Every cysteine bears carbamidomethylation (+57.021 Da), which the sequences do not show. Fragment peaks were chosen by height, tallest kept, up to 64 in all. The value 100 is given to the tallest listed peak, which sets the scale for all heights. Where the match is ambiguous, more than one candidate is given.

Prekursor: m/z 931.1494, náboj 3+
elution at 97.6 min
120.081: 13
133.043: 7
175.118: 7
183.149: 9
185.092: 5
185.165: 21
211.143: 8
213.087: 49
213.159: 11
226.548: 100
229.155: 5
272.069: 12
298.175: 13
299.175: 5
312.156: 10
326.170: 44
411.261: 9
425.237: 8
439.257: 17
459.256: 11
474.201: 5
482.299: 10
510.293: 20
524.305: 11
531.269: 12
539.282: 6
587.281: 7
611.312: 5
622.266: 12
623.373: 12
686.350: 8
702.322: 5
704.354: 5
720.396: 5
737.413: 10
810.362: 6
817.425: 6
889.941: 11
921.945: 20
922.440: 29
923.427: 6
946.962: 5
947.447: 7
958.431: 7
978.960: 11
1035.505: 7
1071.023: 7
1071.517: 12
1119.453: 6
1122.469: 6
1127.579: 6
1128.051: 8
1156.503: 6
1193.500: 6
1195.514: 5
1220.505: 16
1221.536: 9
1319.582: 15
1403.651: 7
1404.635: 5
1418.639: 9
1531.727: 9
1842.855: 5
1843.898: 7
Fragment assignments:
ion	m/z
int(IPD)	326.17
y17^2 M+1	922.44
a2	185.17
y17^2	921.95
int(PDILA)	510.29
int(IPDI)	439.26
y11	1220.51
y12	1319.58
y5	622.27
int(PDILAL)	623.37
y20^2 M+1	1071.52
y17-CH4SO^2	889.94
int(PDVLV)	524.31
y18^2	978.96
b2	213.16
int(PDV)	312.16
y14	1531.73
y13	1418.64
b4	425.24
C(cam) immonium	133.04
y20^2	1071.02
y19^2	1035.51
y11-CH4SO	1156.50
y7	810.36
y10	1119.45
y21^2	1127.58
y8^2	474.20
y18-CH4SO^2	946.96
y17	1842.86
Leading candidate: VIPDILALNPDVLVVTGDHSTPCAM[Oxidation]K
Assignment confidence: 99%
Not ruled out: none
Modified residues: oxidation on M25
Formula: C122H203N31O39S2
Error: -1.2 ppm
Explained intensity: 47%
Cleavages seen: 15 of 25
Organism: Fervidobacterium changbaicum
Order not fixed by the main ion series: V1-I2, P3-D4, P10-V12, G17-D18, S20-T21, P22-K26

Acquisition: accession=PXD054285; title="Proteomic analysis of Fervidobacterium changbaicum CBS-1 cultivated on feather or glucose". Derived from Fervidobacterium changbaicum. Sample details: strain: CBS-1; genome: CP026721. Digestion enzyme: trypsin. Acquisition was done on Orbitrap Exploris 480.